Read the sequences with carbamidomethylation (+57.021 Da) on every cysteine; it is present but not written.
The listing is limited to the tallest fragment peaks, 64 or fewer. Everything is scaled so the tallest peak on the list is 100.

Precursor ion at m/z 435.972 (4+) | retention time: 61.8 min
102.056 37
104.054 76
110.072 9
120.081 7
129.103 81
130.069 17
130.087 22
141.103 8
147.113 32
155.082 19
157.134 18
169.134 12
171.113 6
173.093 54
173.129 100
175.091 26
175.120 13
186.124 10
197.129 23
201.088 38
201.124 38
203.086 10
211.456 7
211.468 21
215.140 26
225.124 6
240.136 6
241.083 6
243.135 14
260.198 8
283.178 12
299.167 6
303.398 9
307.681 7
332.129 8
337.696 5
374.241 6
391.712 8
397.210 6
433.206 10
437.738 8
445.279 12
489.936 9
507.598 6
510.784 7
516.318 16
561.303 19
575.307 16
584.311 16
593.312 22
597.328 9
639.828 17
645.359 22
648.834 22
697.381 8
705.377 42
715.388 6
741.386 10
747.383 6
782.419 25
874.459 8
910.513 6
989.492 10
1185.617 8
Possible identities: {"MAELEEQKHEAANLK": "high, 99%"}
PTMs: none; Molecular formula: C73H121N21O26S; Calculated mass: 1739.8512 Da; Matched intensity: 45%; Backbone bonds with an ion: 12 of 14; From protein: Glycerol-3-phosphate dehydrogenase (Gpo1, Q7K569); Position in protein: 699-713
Interpreted peaks:
102.056 37 [Imm-E]
104.054 76 [Imm-M]
110.072 9 [Imm-H]
120.081 7 [n/a]
129.103 81 [y1-H2O]
130.069 17 [n/a]
130.087 22 [y1-NH3]
141.103 8 [n/a]
147.113 32 [y1]
155.082 19 [n/a]
157.134 18 [n/a]
169.134 12 [n/a]
171.113 6 [n/a]
173.093 54 [n/a]
173.129 100 [n/a]
175.091 26 [a2]
175.120 13 [n/a]
186.124 10 [n/a]
197.129 23 [n/a]
201.088 38 [n/a]
201.124 38 [n/a]
203.086 10 [b2]
211.456 7 [n/a]
211.468 21 [n/a]
215.140 26 [n/a]
225.124 6 [n/a]
240.136 6 [n/a]
241.083 6 [n/a]
243.135 14 [n/a]
260.198 8 [y2]
283.178 12 [n/a]
299.167 6 [n/a]
303.398 9 [n/a]
307.681 7 [n/a]
332.129 8 [b3]
337.696 5 [n/a]
374.241 6 [y3]
391.712 8 [y7²⁺]
397.210 6 [n/a]
433.206 10 [n/a]
437.738 8 [n/a]
445.279 12 [y4]
489.936 9 [n/a]
507.598 6 [n/a]
510.784 7 [y9-H2O²⁺]
516.318 16 [y5]
561.303 19 [n/a]
575.307 16 [y10-H2O²⁺]
584.311 16 [y10²⁺]
593.312 22 [n/a]
597.328 9 [n/a]
639.828 17 [y11-H2O²⁺]
645.359 22 [y6]
648.834 22 [y11²⁺]
697.381 8 [n/a]
705.377 42 [y12²⁺]
715.388 6 [n/a]
741.386 10 [n/a]
747.383 6 [n/a]
782.419 25 [y7]
874.459 8 [n/a]
910.513 6 [y8]
989.492 10 [n/a]
1185.617 8 [n/a]
Further peaks fit a co-eluting peptide: SLAPGKPVDAEIKNGDK [z=4] - 201.12 = b2 | 433.21 = y4 | 561.30 = y5 | 989.49 = y9 | 1185.62 = y11

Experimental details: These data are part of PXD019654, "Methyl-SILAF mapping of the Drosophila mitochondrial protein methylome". Sample organism: Drosophila melanogaster. The digesting enzyme was trypsin. Peptide fragmentation: HCD.